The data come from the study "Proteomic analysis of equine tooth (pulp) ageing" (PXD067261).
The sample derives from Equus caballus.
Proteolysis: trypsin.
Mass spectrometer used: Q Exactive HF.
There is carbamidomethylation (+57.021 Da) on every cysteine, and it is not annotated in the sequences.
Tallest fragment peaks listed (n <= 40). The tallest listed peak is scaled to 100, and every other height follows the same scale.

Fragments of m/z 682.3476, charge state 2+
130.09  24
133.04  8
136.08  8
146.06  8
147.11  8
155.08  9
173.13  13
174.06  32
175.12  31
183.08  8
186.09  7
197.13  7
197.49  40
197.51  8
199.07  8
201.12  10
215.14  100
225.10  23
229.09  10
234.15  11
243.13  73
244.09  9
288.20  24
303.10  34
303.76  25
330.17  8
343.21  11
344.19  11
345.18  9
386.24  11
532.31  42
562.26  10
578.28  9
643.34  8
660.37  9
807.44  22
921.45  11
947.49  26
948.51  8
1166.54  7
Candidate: IEANEFQGLQSK [confident]
Mods: none | Molecular formula: C59H94N16O21 | Monoisotopic mass: 1362.6779 Da | Intensity explained: 45% | Bond coverage: 6 of 11 | Measured neutral mass: 1362.681 Da
Peak labels: y1-NH3 130.09 | y1 147.11 | internal AN 186.09 | a2 215.14 | y2 234.15 | b2 243.13 | internal NE 244.09 | y3-H2O 344.19 | y3-NH3 345.18 | y5 532.31 | y6-NH3 643.34 | y6 660.37 | y7 807.44